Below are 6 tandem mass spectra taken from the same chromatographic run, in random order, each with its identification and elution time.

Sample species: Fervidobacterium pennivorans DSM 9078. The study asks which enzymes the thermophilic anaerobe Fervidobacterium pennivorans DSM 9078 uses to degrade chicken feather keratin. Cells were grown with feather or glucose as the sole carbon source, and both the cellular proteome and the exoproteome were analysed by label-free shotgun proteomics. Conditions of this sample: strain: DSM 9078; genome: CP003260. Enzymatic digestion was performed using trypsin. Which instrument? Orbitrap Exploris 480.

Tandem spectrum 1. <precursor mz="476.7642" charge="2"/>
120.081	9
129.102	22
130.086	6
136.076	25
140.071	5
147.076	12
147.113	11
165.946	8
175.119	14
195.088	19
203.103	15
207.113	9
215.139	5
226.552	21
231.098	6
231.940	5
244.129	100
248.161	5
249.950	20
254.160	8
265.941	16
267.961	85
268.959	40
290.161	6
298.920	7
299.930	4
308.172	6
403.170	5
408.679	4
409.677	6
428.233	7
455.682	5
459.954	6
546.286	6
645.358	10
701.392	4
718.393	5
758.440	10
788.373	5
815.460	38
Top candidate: HGIVELER
Confidence: high
Assigned peaks: 175.119 = y1; 195.088 = b2; 290.161 = b3-H2O; 308.172 = b3; 546.286 = y4; 645.358 = y5; 758.440 = y6; 815.460 = y7
Retention time: 27.1 min

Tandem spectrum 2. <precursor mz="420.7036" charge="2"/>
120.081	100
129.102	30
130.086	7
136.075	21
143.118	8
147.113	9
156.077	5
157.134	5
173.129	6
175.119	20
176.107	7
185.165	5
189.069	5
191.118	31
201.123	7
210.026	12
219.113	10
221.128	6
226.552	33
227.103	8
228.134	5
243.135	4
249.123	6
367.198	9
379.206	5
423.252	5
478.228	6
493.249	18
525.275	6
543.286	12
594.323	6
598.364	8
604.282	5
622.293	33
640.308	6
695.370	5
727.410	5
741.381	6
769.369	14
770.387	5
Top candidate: AFENGFR
Confidence: high
Assigned peaks: 120.081 = immonium F; 175.119 = y1; 191.118 = a2; 219.113 = b2; 379.206 = y3; 493.249 = y4; 604.282 = y5-H2O; 622.293 = y5; 769.369 = y6
Retention time: 32.9 min

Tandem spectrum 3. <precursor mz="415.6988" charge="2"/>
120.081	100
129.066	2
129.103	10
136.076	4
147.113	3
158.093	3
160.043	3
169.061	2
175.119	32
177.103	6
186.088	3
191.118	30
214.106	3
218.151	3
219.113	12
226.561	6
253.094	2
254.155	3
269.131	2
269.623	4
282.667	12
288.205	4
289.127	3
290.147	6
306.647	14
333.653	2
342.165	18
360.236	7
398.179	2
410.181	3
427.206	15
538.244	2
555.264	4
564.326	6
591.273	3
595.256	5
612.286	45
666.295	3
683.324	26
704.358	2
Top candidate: FAGQHDR
Confidence: high
Assigned peaks: 120.081 = immonium F; 129.066 = int. AG; 158.093 = y1-NH3; 175.119 = y1; 186.088 = int. GQ; 191.118 = a2; 219.113 = b2; 253.094 = int. HD; 269.131 = y4-H2O 2+; 269.623 = y4-NH3 2+; 290.147 = y2; 306.647 = y5 2+; 333.653 = y6-NH3 2+; 342.165 = y6 2+; 410.181 = y3-NH3; 427.206 = y3; 555.264 = y4; 595.256 = y5-NH3; 612.286 = y5; 666.295 = y6-NH3; 683.324 = y6
Retention time: 12.6 min

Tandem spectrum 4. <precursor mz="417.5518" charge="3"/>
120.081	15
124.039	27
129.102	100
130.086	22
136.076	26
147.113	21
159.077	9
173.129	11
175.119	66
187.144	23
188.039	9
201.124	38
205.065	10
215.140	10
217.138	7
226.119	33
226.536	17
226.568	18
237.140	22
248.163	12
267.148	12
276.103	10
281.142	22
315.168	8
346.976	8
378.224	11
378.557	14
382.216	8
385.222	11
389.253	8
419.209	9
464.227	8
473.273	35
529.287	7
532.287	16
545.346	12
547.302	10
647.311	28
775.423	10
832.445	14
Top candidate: GM[Oxidation]TLTGEGVNKK
Confidence: high
Assigned peaks: 129.102 = y1-H2O; 130.086 = y1-NH3; 147.113 = y1; 205.065 = b2; 389.253 = y3; 473.273 = y9 2+; 545.346 = y5; 832.445 = y8
Retention time: 21.9 min

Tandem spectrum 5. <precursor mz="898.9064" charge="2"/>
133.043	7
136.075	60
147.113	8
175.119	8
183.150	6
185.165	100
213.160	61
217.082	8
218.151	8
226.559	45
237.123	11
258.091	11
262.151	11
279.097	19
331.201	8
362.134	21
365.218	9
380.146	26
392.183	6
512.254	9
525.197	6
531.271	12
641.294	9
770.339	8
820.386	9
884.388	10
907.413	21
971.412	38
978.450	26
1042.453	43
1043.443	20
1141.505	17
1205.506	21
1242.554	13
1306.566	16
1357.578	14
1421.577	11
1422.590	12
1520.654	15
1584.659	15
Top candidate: VIYDTYASNEEM[Oxidation]FAK
Confidence: high
Assigned peaks: 136.075 = immonium Y; 147.113 = y1; 185.165 = a2; 213.160 = b2; 217.082 = int. DT; 218.151 = y2; 279.097 = int. YD; 362.134 = int. YDT-H2O; 365.218 = y3; 380.146 = int. YDT; 392.183 = int. IYD; 512.254 = y4; 641.294 = y5; 770.339 = y6; 820.386 = y7-CH4SO; 884.388 = y7; 907.413 = y8-CH4SO; 971.412 = y8; 978.450 = y9-CH4SO; 1042.453 = y9; 1205.506 = y10; 1306.566 = y11; 1421.577 = y12; 1422.590 = y12 isotope; 1520.654 = y13-CH4SO; 1584.659 = y13
Retention time: 57.0 min

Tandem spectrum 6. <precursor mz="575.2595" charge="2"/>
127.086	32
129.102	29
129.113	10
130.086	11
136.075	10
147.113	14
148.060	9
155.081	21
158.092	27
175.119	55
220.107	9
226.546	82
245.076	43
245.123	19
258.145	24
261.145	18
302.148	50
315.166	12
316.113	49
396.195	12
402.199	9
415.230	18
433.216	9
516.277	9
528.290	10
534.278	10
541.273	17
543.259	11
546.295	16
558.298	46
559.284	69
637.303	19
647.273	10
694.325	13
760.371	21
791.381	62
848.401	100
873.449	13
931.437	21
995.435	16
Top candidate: GPM[Oxidation]GPGGFGGSGR
Confidence: high
Assigned peaks: 127.086 = a2; 129.113 = immonium R; 155.081 = b2; 158.092 = y1-NH3; 175.119 = y1; 302.148 = y3-NH3; 396.195 = y9 2+; 433.216 = y5; 543.259 = precursor-CH4SO 2+; 637.303 = y7; 694.325 = y8; 791.381 = y9; 848.401 = y10; 931.437 = y11-CH4SO; 995.435 = y11
Retention time: 24.2 min